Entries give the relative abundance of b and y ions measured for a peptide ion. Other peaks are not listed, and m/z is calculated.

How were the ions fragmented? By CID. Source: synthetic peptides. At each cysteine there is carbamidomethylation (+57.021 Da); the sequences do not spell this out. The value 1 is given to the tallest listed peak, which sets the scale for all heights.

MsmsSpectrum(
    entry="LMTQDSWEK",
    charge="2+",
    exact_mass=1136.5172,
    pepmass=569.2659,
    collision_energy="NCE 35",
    msms={245.132: (0.163, "b2+"), 346.180: (0.047, "b3+"), 447.204: (0.186, "y7++"), 512.724: (0.047, "y8++"), 549.267: (0.070, "y4+"), 589.265: (0.047, "b5+"), 664.294: (0.116, "y5+"), 792.352: (0.116, "y6+"), 862.376: (0.023, "b7+"), 893.400: (1.000, "y7+"), 991.419: (0.047, "b8+"), 1024.440: (0.047, "y8+")}
)

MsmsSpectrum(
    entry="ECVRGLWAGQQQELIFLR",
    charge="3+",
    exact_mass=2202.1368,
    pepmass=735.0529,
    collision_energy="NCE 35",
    msms={288.203: (0.120, "y2+"), 290.081: (0.010, "b2+"), 331.223: (0.010, "y5++"), 358.181: (0.020, "b6++"), 389.149: (0.040, "b3+"), 435.271: (1.000, "y3+"), 451.221: (0.080, "b7++"), 459.774: (0.050, "y7++"), 486.740: (0.170, "b8++"), 515.250: (0.240, "b9++"), 523.803: (0.230, "y8++"), 545.250: (0.060, "b4+"), 548.355: (0.420, "y4+"), 579.280: (0.240, "b10++"), 587.833: (0.180, "y9++"), 602.271: (0.030, "b5+"), 616.343: (0.380, "y10++"), 643.309: (0.540, "b11++"), 651.862: (0.320, "y11++"), 661.440: (0.480, "y5+"), 707.338: (0.460, "b12++"), 715.356: (0.280, "b6+"), 744.902: (0.070, "y12++"), 771.860: (0.430, "b13++"), 790.482: (0.420, "y6+"), 801.444: (0.020, "y13++"), 828.402: (0.340, "b14++"), 829.954: (0.180, "y14++"), 884.944: (0.590, "b15++"), 901.435: (0.300, "b7+"), 908.005: (0.100, "y15++"), 918.541: (0.490, "y7+"), 957.539: (0.080, "y16++"), 958.478: (0.340, "b16++"), 972.472: (0.330, "b8+"), 1015.020: (0.280, "b17++"), 1029.493: (0.180, "b9+"), 1037.554: (0.060, "y17++"), 1046.599: (0.290, "y8+"), 1157.552: (0.140, "b10+"), 1174.658: (0.030, "y9+"), 1231.679: (0.100, "y10+"), 1285.611: (0.040, "b11+"), 1302.716: (0.020, "y11+")}
)

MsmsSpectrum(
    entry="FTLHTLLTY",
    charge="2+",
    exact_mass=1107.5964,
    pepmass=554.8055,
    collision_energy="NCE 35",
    msms={182.081: (0.390, "y1+"), 249.123: (0.030, "b2+"), 283.129: (0.710, "y2+"), 374.205: (0.050, "y6++"), 396.213: (0.110, "y3+"), 464.269: (0.350, "b8++"), 499.266: (0.050, "b4+"), 509.297: (0.030, "y4+"), 600.314: (0.030, "b5+"), 610.345: (0.030, "y5+"), 713.398: (0.240, "b6+"), 747.404: (0.020, "y6+"), 826.482: (1.000, "b7+"), 860.488: (0.080, "y7+"), 927.530: (0.900, "b8+")}
)

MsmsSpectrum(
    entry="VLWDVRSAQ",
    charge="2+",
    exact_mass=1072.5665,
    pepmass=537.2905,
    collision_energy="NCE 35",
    msms={213.160: (0.256, "b2+"), 218.114: (0.033, "y2+"), 305.146: (0.033, "y3+"), 385.221: (0.011, "b6++"), 399.239: (0.111, "b3+"), 428.737: (0.078, "b7++"), 431.214: (0.911, "y7++"), 461.247: (0.211, "y4+"), 464.256: (0.044, "b8++"), 487.756: (0.189, "y8++"), 514.266: (0.333, "b4+"), 560.315: (0.156, "y5+"), 613.334: (0.100, "b5+"), 675.342: (0.300, "y6+"), 769.436: (0.078, "b6+"), 856.468: (0.078, "b7+"), 861.421: (1.000, "y7+"), 927.505: (0.278, "b8+"), 974.505: (0.022, "y8+")}
)

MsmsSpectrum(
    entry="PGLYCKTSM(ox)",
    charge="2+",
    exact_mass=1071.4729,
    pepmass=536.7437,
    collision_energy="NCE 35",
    msms={155.081: (0.137, "b2+"), 166.053: (0.118, "y1+"), 253.085: (0.177, "y2+"), 268.166: (0.529, "b3+"), 354.133: (0.098, "y3+"), 403.165: (0.451, "y6++"), 410.705: (0.039, "b7++"), 431.229: (0.255, "b4+"), 454.221: (0.137, "b8++"), 459.707: (0.118, "y7++"), 482.228: (0.353, "y4+"), 591.260: (0.157, "b5+"), 642.259: (0.882, "y5+"), 719.354: (0.274, "b6+"), 805.322: (1.000, "y6+"), 820.402: (0.098, "b7+"), 907.434: (0.235, "b8+"), 918.406: (0.294, "y7+"), 975.427: (0.392, "y8+")}
)

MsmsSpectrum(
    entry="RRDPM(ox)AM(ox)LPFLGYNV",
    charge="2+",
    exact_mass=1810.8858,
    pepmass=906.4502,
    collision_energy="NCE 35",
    msms={428.236: (0.750, "b3+"), 809.419: (0.500, "y7+"), 847.911: (0.500, "b14++"), 1384.664: (1.000, "y12+")}
)

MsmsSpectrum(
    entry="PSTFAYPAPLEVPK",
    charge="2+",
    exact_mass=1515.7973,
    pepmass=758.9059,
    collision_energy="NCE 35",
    msms={244.166: (0.010, "y2+"), 343.234: (0.020, "y3+"), 433.208: (0.030, "b4+"), 504.245: (0.100, "b5+"), 667.309: (0.410, "b6+"), 682.413: (0.050, "y6+"), 835.398: (0.030, "b8+"), 850.503: (1.000, "y8+"), 1013.567: (0.330, "y9+"), 1045.535: (0.010, "b10+"), 1084.604: (0.120, "y10+"), 1174.578: (0.040, "b11+"), 1231.672: (0.030, "y11+"), 1273.646: (0.110, "b12+"), 1332.720: (0.020, "y12+")}
)

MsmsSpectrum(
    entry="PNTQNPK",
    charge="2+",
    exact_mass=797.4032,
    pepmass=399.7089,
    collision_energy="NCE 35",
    msms={147.113: (0.060, "y1+"), 212.103: (0.410, "b2+"), 243.637: (0.010, "y4++"), 244.166: (0.240, "y2+"), 294.161: (0.020, "y5++"), 313.151: (0.140, "b3+"), 358.208: (0.170, "y3+"), 441.209: (0.050, "b4+"), 486.267: (0.200, "y4+"), 555.252: (0.100, "b5+"), 587.315: (1.000, "y5+"), 652.305: (0.020, "b6+"), 701.358: (0.510, "y6+")}
)

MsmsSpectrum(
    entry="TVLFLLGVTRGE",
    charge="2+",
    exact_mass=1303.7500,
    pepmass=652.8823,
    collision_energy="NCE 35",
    msms={201.123: (0.033, "b2+"), 205.082: (0.131, "y2+"), 314.207: (0.049, "b3+"), 361.183: (0.377, "y3+"), 461.276: (0.066, "b4+"), 462.231: (0.508, "y4+"), 550.845: (0.213, "b10++"), 552.824: (0.115, "y10++"), 561.299: (0.262, "y5+"), 574.360: (0.164, "b5+"), 579.356: (0.197, "b11++"), 618.321: (1.000, "y6+"), 687.444: (0.410, "b6+"), 731.405: (0.312, "y7+"), 744.465: (0.148, "b7+"), 843.534: (0.312, "b8+"), 844.489: (0.213, "y8+"), 944.582: (0.279, "b9+"), 991.557: (0.131, "y9+"), 1100.683: (0.754, "b10+"), 1104.641: (0.098, "y10+"), 1157.704: (0.098, "b11+")}
)

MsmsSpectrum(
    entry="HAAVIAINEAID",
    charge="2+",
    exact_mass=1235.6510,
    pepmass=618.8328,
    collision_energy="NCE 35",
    msms={247.129: (0.020, "y2+"), 460.253: (0.020, "b9++"), 492.293: (0.030, "b5+"), 495.772: (0.380, "b10++"), 552.314: (1.000, "b11++"), 561.251: (0.070, "y5+"), 563.330: (0.030, "b6+"), 676.414: (0.080, "b7+"), 745.373: (0.020, "y7+"), 858.457: (0.010, "y8+"), 919.500: (0.020, "b9+"), 990.537: (0.230, "b10+")}
)